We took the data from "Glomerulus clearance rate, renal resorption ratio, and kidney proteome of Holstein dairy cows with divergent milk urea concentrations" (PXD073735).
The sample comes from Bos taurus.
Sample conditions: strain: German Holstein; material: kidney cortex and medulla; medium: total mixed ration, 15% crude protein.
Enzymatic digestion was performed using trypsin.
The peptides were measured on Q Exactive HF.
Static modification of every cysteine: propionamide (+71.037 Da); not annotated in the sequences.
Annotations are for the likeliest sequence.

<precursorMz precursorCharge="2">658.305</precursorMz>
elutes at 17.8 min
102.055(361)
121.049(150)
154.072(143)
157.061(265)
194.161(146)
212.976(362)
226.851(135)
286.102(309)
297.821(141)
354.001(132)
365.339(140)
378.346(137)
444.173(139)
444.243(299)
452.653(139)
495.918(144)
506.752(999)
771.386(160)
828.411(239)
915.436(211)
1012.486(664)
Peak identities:
102.055: imm(E)
157.061: b2-H2O
286.102: b3-H2O
444.243: y4
506.752: y10^2
771.386: y7
828.411: y8
915.436: y9
1012.486: y10
What it could be:
1. SSEPSGPETPEAK (confidence 90%)
Mods: none
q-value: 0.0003
Observed mass: 1314.595 Da
Order not fixed by the main ion series: S1-E3, P7-T9, P10-K13